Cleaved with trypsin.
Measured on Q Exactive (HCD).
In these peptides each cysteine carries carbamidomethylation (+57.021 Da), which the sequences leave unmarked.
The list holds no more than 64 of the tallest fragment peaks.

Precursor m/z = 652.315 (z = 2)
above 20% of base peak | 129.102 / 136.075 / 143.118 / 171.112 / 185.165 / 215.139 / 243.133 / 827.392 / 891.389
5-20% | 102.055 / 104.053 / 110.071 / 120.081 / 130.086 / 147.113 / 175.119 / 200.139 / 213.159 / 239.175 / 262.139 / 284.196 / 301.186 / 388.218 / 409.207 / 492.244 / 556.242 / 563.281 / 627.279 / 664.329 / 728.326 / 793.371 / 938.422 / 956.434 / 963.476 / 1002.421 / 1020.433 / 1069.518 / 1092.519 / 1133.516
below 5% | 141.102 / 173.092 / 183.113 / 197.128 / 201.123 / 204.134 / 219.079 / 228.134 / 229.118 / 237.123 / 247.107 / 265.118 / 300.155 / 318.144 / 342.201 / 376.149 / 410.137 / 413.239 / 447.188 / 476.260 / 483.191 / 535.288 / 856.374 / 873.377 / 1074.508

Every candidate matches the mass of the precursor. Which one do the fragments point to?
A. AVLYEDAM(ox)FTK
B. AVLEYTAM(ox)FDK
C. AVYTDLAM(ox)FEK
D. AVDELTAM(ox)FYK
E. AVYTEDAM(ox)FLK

(B)
The b and y ions that match come to 6 for A, 12 for B, 3 for C, 3 for D and 3 for E.

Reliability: 99%
Matched peaks: 102.055 is immonium E, 104.053 is immonium M, 120.081 is immonium F, 129.102 is y1-H2O, 130.086 is y1-NH3, 136.075 is immonium Y, 143.118 is a2, 147.113 is y1, 171.112 is b2, 173.092 is internal TA, 215.139 is internal LE-CO, 219.079 is internal AM(ox), 237.123 is internal YT-CO, 243.133 is internal LE, 247.107 is internal YT-H2O, 262.139 is y2, 265.118 is internal YT, 284.196 is b3, 409.207 is y3, 410.137 is internal M(ox)FD, 413.239 is b4, 483.191 is internal YTAM(ox), 492.244 is y4-CH4SO, 556.242 is y4, 563.281 is y5-CH4SO, 627.279 is y5, 728.326 is y6, 827.392 is y7-CH4SO, 873.377 is y7-H2O, 891.389 is y7, 956.434 is y8-CH4SO, 1002.421 is y8-H2O, 1020.433 is y8, 1069.518 is y9-CH4SO, 1133.516 is y9
Probable second peptide in the scan: IVEGIEEFSPGK/2 at m/z 652.84, with 204.134 is y2, 213.159 is b2, 301.186 is y3, 342.201 is b3, 388.218 is y4, 535.288 is y5, 664.329 is y6, 793.371 is y7, 963.476 is y9, 1092.519 is y10